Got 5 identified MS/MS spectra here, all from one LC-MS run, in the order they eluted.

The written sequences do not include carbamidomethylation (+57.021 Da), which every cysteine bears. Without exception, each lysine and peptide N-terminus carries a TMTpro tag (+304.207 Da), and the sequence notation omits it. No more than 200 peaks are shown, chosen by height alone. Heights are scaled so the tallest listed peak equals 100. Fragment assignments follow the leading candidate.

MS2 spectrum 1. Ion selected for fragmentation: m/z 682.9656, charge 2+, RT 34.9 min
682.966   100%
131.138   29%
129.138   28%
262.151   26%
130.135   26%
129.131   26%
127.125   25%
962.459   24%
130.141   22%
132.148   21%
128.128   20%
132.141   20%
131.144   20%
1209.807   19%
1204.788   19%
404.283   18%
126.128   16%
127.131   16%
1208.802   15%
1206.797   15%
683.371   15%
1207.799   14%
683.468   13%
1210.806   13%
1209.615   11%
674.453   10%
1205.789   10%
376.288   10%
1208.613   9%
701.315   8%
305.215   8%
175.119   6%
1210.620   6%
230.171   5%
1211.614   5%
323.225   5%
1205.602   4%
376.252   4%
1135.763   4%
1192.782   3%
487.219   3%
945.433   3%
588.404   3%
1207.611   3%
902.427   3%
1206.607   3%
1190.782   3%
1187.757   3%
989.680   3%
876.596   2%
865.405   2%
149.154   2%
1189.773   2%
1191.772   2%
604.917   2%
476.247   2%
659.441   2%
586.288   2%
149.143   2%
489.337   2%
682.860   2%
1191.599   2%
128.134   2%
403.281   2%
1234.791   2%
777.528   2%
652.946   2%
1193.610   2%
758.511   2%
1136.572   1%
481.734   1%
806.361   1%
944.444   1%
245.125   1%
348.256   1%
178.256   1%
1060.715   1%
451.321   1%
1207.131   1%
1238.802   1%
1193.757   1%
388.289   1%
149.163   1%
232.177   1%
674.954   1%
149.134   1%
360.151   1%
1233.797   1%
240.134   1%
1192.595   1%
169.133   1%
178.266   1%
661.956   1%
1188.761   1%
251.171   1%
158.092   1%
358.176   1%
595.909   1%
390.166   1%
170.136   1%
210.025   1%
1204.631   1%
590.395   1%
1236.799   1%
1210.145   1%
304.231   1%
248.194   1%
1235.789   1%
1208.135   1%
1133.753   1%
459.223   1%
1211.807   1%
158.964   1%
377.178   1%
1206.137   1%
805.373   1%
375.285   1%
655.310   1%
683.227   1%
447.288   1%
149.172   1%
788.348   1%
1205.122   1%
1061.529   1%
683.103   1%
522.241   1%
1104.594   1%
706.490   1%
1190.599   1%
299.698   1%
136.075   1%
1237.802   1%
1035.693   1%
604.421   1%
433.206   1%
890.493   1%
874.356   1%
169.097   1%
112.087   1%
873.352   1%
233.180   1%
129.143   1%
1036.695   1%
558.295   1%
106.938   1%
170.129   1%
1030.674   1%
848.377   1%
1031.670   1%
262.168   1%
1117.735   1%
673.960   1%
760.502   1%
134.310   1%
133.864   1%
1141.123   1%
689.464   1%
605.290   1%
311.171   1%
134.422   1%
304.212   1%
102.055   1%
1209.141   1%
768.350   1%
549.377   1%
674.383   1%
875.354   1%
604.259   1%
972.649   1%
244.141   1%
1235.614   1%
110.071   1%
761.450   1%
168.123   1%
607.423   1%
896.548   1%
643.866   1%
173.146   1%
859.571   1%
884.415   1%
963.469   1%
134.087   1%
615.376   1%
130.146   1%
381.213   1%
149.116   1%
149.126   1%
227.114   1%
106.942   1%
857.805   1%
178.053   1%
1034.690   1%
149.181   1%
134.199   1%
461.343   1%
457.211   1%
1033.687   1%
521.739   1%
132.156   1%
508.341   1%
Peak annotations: imm R-NH3 = 112.087 | tag reporter = 126.128 | tag reporter = 127.125 | tag reporter = 127.131 | tag reporter = 128.128 | tag reporter = 128.134 | tag reporter = 129.131 | tag reporter = 129.138 | tag reporter = 129.143 | tag reporter = 130.135 | tag reporter = 130.141 | tag reporter = 130.146 | tag reporter = 131.138 | tag reporter = 131.144 | tag reporter = 132.141 | tag reporter = 132.148 | y1-NH3 = 158.092 | y1 = 175.119 | tag ion = 305.215 | a1 = 348.256 | b1 = 376.252 | a2 = 461.343 | b2 = 489.337 | b3 = 588.404 | y2-NH3 = 590.395 | b6(2+) = 595.909 | y2 = 607.423 | b4 = 659.441 | parent-H2O(2+) = 673.960 | parent-NH3(2+) = 674.453 | parent-NH3(2+) 13C = 674.954 | parent(2+) = 682.966 | y3-NH3 = 689.464 | y3 = 706.490 | b5 = 758.511 | y4-NH3 = 760.502 | y4 = 777.528 | y5-NH3 = 859.571 | y5 = 876.596 | y6-NH3 = 972.649 | y6 = 989.680
Match: ALVAVKR (strong)
Mods: only the fixed ones; Formula: C50[13C]14H115N13[15N]4O14
Probably mixed in: VPPYEVDSR/2 at m/z 683.37, with y2 = 262.151 | y3 = 377.178 | y4 = 476.247 | y5 = 605.290 | b4 = 761.450 | y6 = 768.350 | y7 = 865.405 | b5 = 890.493 | y8 = 962.459 | b7 = 1104.594

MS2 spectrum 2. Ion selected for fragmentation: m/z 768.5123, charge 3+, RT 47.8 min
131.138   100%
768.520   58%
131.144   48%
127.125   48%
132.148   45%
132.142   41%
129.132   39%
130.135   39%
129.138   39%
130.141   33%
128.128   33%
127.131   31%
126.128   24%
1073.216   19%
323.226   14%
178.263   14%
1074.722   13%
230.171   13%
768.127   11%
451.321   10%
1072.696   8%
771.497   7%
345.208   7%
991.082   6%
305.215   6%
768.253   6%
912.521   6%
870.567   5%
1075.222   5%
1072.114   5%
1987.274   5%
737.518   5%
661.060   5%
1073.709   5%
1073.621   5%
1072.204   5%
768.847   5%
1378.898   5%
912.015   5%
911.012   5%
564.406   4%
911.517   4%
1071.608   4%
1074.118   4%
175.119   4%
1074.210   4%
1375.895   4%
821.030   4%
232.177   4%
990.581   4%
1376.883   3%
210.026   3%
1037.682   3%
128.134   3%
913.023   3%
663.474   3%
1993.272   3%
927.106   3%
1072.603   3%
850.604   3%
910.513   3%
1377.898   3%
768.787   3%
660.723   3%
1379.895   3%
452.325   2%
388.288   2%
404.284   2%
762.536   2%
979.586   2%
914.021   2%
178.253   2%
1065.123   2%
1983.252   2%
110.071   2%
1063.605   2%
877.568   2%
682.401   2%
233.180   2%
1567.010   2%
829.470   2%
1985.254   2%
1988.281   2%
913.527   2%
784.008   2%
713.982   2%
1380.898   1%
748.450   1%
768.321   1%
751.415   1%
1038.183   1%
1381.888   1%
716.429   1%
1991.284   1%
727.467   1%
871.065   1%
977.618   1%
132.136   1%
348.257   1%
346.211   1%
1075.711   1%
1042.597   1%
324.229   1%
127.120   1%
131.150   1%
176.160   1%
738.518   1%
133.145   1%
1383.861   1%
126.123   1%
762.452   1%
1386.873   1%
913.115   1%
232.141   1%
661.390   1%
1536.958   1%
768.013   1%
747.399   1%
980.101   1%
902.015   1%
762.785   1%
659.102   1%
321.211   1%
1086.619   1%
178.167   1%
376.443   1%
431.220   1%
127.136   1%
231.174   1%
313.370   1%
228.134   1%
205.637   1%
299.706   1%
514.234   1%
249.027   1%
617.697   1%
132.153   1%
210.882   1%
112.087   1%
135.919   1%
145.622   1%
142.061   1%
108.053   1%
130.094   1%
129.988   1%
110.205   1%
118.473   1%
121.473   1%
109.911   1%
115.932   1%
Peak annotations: tag reporter = 126.123 | tag reporter = 126.128 | tag reporter = 127.120 | tag reporter = 127.125 | tag reporter = 127.131 | tag reporter = 127.136 | tag reporter = 128.128 | tag reporter = 128.134 | tag reporter = 129.132 | tag reporter = 129.138 | tag reporter = 130.135 | tag reporter = 130.141 | tag reporter = 131.138 | tag reporter = 131.144 | tag reporter = 131.150 | tag reporter = 132.136 | tag reporter = 132.142 | tag reporter = 132.148 | tag reporter = 132.153 | tag reporter = 133.145 | tag ion = 305.215 | y1 = 451.321 | y1 13C = 452.325 | y2 = 564.406 | y3 = 663.474 | b5(2+) = 713.982 | y8(2+) = 727.467 | b1 = 737.518 | b1 13C = 738.518 | y4 = 762.536 | b6(2+) = 771.497 | y9(2+) = 784.008 | b7(2+) = 821.030 | b2 = 850.604 | b8(2+) = 870.567 | b8(2+) 13C = 871.065 | y5 = 877.568 | b9(2+) = 927.106 | y7-H2O = 1378.898 | y7-H2O 13C = 1379.895 | y7-H2O 13C2 = 1380.898 | y9 = 1567.010
Match: KLGSKDVVIK (very strong)
Mods: only the fixed ones; Formula: C81[13C]28H191N17[15N]8O26; Protein match: Succinate--CoA ligase [ADP-forming] subunit beta, mitochondrial (Sucla2, Q9Z2I9)

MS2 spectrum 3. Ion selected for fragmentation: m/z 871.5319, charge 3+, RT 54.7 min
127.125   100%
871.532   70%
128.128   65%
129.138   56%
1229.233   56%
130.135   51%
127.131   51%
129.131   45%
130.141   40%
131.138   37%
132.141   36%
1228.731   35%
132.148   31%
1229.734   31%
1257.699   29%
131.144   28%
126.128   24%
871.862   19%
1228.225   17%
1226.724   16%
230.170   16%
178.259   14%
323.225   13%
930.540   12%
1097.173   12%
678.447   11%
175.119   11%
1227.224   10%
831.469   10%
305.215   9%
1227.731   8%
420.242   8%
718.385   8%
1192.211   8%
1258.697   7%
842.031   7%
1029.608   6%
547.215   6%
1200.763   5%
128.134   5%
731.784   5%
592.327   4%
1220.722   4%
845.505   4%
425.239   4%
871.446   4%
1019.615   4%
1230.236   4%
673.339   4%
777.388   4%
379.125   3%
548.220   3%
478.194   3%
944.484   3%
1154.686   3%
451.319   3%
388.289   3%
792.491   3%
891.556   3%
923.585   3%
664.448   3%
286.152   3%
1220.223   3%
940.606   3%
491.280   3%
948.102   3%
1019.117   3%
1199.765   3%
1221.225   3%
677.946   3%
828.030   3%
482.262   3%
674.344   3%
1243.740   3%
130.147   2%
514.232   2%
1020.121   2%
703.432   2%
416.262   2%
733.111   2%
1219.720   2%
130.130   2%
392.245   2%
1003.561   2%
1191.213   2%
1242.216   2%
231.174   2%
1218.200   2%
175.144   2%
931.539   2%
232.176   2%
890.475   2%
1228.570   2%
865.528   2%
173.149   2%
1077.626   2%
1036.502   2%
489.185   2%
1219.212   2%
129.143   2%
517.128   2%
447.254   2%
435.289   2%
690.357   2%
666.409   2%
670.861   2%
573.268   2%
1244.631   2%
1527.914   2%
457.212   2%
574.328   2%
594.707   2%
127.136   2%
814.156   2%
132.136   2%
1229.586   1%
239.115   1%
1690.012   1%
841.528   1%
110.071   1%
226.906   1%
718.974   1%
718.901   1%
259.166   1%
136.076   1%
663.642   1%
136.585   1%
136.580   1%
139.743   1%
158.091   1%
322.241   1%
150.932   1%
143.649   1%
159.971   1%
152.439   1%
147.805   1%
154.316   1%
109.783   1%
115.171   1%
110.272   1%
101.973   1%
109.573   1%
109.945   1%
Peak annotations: tag reporter = 126.128 | tag reporter = 127.125 | tag reporter = 127.131 | tag reporter = 127.136 | tag reporter = 128.128 | tag reporter = 128.134 | tag reporter = 129.131 | tag reporter = 129.138 | tag reporter = 129.143 | tag reporter = 130.130 | tag reporter = 130.135 | tag reporter = 130.141 | tag reporter = 130.147 | tag reporter = 131.138 | tag reporter = 131.144 | tag reporter = 132.136 | tag reporter = 132.141 | tag reporter = 132.148 | y1-NH3 = 158.091 | y1 = 175.119 | y2-NH3 = 286.152 | tag ion = 305.215 | a1 = 392.245 | y3 = 416.262 | b1 = 420.242 | b2 = 491.280 | y5 = 574.328 | b4(2+) = 678.447 | y7 = 718.385 | y15(3+) = 731.784 | b6(2+) = 792.491 | y8 = 831.469 | b7(2+) = 842.031 | y13(2+) = 845.505 | parent-H2O(3+) = 865.528 | parent(3+) = 871.532 | parent(3+) 13C = 871.862 | b8(2+) = 891.556 | b3 = 923.585 | y9 = 930.540 | y9 13C = 931.539 | b9(2+) = 948.102 | y10 = 1029.608 | y15(2+) = 1097.173 | y12 = 1257.699 | y12 13C = 1258.697 | y13 = 1690.012
Match: DAKKPMVVLGSSALQR (very strong)
Mods: only the fixed ones; Formula: C97[13C]21H205N25[15N]6O31S; Protein match: NADH-ubiquinone oxidoreductase 75 kDa subunit, mitochondrial (Ndufs1, Q91VD9)

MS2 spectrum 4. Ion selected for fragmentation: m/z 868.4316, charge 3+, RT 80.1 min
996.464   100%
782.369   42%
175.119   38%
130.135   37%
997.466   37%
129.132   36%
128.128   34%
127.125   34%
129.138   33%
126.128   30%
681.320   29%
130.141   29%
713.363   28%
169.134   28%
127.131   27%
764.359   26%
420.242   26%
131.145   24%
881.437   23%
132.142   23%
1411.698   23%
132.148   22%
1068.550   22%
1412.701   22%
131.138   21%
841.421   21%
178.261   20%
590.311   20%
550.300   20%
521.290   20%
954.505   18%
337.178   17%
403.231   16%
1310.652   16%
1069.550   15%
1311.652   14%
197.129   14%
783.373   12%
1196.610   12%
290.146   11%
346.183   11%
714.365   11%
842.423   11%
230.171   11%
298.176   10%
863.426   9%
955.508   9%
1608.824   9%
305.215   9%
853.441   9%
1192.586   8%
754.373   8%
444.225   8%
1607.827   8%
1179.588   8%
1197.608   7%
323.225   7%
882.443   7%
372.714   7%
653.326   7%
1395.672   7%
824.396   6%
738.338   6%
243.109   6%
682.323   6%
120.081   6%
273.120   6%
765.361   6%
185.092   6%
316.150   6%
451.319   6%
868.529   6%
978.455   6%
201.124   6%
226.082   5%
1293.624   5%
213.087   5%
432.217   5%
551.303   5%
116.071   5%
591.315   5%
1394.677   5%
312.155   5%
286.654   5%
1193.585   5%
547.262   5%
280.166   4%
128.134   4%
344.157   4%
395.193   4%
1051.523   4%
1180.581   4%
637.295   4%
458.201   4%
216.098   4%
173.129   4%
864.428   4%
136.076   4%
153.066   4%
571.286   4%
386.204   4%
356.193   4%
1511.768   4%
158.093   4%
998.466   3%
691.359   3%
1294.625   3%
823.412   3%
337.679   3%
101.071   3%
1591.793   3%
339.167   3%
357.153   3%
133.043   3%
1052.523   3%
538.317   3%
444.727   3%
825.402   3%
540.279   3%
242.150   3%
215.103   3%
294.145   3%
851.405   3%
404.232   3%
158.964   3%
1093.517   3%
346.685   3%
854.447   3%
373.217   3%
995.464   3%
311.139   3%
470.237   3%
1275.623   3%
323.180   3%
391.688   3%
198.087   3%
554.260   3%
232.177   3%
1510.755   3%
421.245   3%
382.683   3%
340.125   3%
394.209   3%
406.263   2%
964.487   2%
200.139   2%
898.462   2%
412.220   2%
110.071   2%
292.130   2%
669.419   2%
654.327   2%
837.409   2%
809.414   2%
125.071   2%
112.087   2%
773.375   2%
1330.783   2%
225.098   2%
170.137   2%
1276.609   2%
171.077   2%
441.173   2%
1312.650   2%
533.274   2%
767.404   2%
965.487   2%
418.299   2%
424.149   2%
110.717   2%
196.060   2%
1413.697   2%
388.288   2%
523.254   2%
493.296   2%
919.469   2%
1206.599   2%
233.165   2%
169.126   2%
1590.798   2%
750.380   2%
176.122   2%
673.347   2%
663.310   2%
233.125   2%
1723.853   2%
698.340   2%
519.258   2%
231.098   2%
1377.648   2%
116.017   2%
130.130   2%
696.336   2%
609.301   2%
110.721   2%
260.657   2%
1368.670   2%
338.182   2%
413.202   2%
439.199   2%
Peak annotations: imm Q = 101.071 | imm R-NH3 = 112.087 | imm F = 120.081 | tag reporter = 126.128 | tag reporter = 127.125 | tag reporter = 127.131 | tag reporter = 128.128 | tag reporter = 128.134 | tag reporter = 129.132 | tag reporter = 129.138 | tag reporter = 130.130 | tag reporter = 130.135 | tag reporter = 130.141 | tag reporter = 131.138 | tag reporter = 131.145 | tag reporter = 132.142 | tag reporter = 132.148 | imm C(cam) = 133.043 | imm Y = 136.076 | y1-NH3 = 158.093 | int. PV-CO = 169.134 | int. PV-CO 13C = 170.137 | int. TV-CO = 173.129 | y1 = 175.119 | y1 13C = 176.122 | int. DP-CO = 185.092 | int. PV = 197.129 | int. TN-H2O = 198.087 | int. TV = 201.124 | int. DP = 213.087 | int. VD = 215.103 | int. TN = 216.098 | int. LQ = 242.150 | int. NQ = 243.109 | y2-NH3 = 273.120 | int. PVT-H2O = 280.166 | y2 = 290.146 | int. QY = 292.130 | int. PVT = 298.176 | tag ion = 305.215 | int. YF = 311.139 | int. VDP = 312.155 | int. TVD = 316.150 | int. TNQ = 344.157 | int. QNL = 356.193 | int. NQN = 357.153 | y3-NH3 = 386.204 | y3 = 403.231 | y3 13C = 404.232 | int. PVTN = 412.220 | int. TVDP = 413.202 | b1 = 420.242 | b1 13C = 421.245 | int. QYF = 439.199 | int. TNQN = 458.201 | int. NQNL = 470.237 | a2 = 493.296 | int. NLQY = 519.258 | b2 = 521.290 | y4-NH3 = 533.274 | int. PVTNQ = 540.279 | y4 = 550.300 | y4 13C = 551.303 | a3 = 653.326 | a3 13C = 654.327 | b3-H2O = 663.310 | b3 = 681.320 | b3 13C = 682.323 | y5-NH3 = 696.336 | y5 = 713.363 | y5 13C = 714.365 | a4 = 754.373 | b4-H2O = 764.359 | b4-H2O 13C = 765.361 | b4 = 782.369 | b4 13C = 783.373 | y6-H2O = 823.412 | y6-NH3 = 824.396 | y6-NH3 13C = 825.402 | y6 = 841.421 | y6 13C = 842.423 | a5 = 853.441 | a5 13C = 854.447 | b5-H2O = 863.426 | b5-H2O 13C = 864.428 | b5 = 881.437 | b5 13C = 882.443 | y7 = 954.505 | y7 13C = 955.508 | b6-H2O = 978.455 | b6 = 996.464 | b6 13C = 997.466 | b6 13C2 = 998.466 | y8-NH3 = 1051.523 | y8-NH3 13C = 1052.523 | y8 = 1068.550 | y8 13C = 1069.550 | b7 = 1093.517 | y9-NH3 = 1179.588 | y9-NH3 13C = 1180.581 | b8 = 1192.586 | b8 13C = 1193.585 | y9 = 1196.610 | y9 13C = 1197.608 | b9-H2O = 1275.623 | b9 = 1293.624 | b9 13C = 1294.625 | y10 = 1310.652 | y10 13C = 1311.652 | y10 13C2 = 1312.650 | y11-NH3 = 1394.677 | y11-NH3 13C = 1395.672 | y11 = 1411.698 | y11 13C = 1412.701 | y11 13C2 = 1413.697 | y12 = 1510.755 | y12 13C = 1511.768 | y13-NH3 = 1590.798 | y13-NH3 13C = 1591.793 | y13 = 1607.827 | y13 13C = 1608.824
Match: DTCTVDPVTNQNLQYFLDR (very strong)
Mods: only the fixed ones; Formula: C106[13C]7H176N28[15N]2O38S; Protein match: [Pyruvate dehydrogenase (acetyl-transferring)] kinase isozyme 4, mitochondrial (Pdk4, O70571)

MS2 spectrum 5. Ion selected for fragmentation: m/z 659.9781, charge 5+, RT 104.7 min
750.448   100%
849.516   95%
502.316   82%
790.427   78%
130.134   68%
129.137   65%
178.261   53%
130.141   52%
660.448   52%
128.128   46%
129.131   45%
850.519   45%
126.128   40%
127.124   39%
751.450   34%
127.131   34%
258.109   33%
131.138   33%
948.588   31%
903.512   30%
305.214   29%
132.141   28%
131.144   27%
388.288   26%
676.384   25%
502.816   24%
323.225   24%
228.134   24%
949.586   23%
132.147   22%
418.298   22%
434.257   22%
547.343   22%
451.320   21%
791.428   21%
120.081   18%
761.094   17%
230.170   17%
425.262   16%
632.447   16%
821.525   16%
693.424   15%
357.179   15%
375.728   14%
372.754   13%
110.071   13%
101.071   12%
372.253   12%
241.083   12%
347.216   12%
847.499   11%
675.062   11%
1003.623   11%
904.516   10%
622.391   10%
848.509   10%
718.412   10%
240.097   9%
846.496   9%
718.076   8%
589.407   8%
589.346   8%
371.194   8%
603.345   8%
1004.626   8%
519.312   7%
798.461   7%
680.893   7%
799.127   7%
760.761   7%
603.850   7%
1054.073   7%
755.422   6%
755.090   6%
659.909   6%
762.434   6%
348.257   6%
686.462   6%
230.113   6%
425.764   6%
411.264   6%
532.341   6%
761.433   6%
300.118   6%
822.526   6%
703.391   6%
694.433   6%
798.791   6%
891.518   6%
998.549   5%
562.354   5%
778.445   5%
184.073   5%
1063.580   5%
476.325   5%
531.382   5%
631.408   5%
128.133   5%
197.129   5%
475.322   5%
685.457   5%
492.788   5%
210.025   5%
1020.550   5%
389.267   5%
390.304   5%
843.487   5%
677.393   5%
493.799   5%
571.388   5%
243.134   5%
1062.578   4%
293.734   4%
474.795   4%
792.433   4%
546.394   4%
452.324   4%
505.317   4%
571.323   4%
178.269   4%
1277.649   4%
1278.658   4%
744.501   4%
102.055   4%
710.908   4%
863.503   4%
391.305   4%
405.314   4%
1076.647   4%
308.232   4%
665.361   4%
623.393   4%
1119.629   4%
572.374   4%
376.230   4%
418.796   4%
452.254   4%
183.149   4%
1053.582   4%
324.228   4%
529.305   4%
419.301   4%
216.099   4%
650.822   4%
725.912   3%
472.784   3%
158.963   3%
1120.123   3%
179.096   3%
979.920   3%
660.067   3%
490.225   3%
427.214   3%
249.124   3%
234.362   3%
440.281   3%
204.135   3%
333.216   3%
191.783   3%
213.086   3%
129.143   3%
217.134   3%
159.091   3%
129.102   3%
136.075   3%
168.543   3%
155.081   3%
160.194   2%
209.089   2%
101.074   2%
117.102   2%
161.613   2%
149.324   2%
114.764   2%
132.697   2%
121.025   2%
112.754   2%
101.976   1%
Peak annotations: imm Q = 101.071 | imm E = 102.055 | tag reporter = 126.128 | tag reporter = 127.124 | tag reporter = 127.131 | tag reporter = 128.128 | tag reporter = 128.133 | tag reporter = 129.131 | tag reporter = 129.137 | tag reporter = 129.143 | tag reporter = 130.134 | tag reporter = 130.141 | tag reporter = 131.138 | tag reporter = 131.144 | tag reporter = 132.141 | tag reporter = 132.147 | tag ion = 305.214 | int. LEN = 357.179 | int. IQE = 371.194 | y4(2+) = 389.267 | b1 = 434.257 | y1 = 451.320 | y1 13C = 452.324 | y6-NH3(2+) = 493.799 | y6(2+) = 502.316 | y6(2+) 13C = 502.816 | b2 = 547.343 | y2-H2O = 589.407 | y12(3+) = 675.062 | b3 = 676.384 | b3 13C = 677.393 | y9(2+) = 680.893 | y13(3+) = 718.076 | y13(3+) 13C = 718.412 | y14(3+) = 760.761 | y14(3+) 13C = 761.094 | y14(3+) 13C2 = 761.433 | a4 = 762.434 | b4 = 790.427 | b4 13C = 791.428 | b4 13C2 = 792.433 | y15(3+) = 798.461 | y15(3+) 13C = 798.791 | y15(3+) 13C2 = 799.127 | b5 = 903.512 | b5 13C = 904.516 | y6 = 1003.623 | y6 13C = 1004.626
Match: ELENIIQETEKELDPEGLRK (very strong)
Mods: only the fixed ones; Formula: C126[13C]21H246N30[15N]6O47; Protein match: Protein OS-9 (Os9, Q8K2C7)

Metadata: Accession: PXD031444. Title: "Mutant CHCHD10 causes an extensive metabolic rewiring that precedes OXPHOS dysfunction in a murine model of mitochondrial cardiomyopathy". Species of origin: Mus musculus. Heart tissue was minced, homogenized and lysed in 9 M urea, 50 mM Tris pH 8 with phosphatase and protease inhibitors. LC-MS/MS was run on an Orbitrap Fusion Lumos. Recorded for this sample: material: heart. The proteins underwent trypsin digestion. Which instrument and fragmentation? Orbitrap Fusion Lumos and HCD.